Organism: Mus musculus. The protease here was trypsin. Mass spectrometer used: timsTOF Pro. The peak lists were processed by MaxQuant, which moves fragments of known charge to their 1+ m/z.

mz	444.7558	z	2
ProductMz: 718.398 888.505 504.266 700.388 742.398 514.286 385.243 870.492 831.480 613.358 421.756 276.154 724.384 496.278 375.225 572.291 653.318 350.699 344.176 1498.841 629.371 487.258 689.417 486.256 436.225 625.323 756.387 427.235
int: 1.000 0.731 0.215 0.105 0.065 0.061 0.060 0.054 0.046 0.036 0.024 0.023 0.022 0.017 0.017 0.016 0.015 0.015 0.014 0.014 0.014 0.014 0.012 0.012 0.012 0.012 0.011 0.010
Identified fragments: 276.154 is y2; 350.699 is y5-H2O^2; 375.225 is y3; 385.243 is b3; 486.256 is y4-H2O; 496.278 is b4-H2O; 504.266 is y4; 514.286 is b4; 572.291 is int K(hib)EVE; 613.358 is b5; 700.388 is y5-H2O; 718.398 is y5; 724.384 is b6-H2O; 742.398 is b6; 831.480 is y6; 888.505 is prec
Top hit: GLK(hib)EVEK [fairly high, 90%]
Modifications: hydroxyisobutyrylation on K3
Explained intensity: 92%
Bond coverage: 6 of 6
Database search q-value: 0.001
From protein: Creatine kinase U-type, mitochondrial (Ckmt1, P30275)
Residues: 290-296
Species: Mus musculus
Measured neutral mass: 887.497 Da